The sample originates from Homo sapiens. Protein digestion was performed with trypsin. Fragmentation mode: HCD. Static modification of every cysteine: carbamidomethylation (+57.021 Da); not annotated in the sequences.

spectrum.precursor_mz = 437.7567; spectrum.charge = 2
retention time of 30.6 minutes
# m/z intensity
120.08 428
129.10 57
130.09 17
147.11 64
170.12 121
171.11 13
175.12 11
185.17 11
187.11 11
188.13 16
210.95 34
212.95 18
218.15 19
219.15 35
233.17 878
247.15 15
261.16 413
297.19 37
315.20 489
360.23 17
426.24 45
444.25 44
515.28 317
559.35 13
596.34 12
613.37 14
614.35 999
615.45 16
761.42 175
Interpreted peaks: y1 (147.11) | y2 (218.15) | y3 (315.20) | y4 (444.25) | y5 (515.28) | y6 (614.35) | y7 (761.42) | b2 (261.16) | b3 (360.23) | y1-H2O (129.10) | y1-NH3 (130.09) | y3-H2O (297.19) | y4-H2O (426.24) | a2 (233.17) | int(VA) (171.11) | int(FV-CO) (219.15) | int(FV) (247.15) | Imm-F (120.08)
Best candidate: LFVAQ(deam)PAK (confidence 99%)
Elemental formula: C42H67N9O11
Calculated mass: 873.4960 Da
Error: +3.2 ppm
Share of listed intensity explained: 94%
Bonds covered: 7 of 7
Protein's organism: Homo sapiens
Measured neutral mass: 873.499 Da
Residues the ladder does not order: none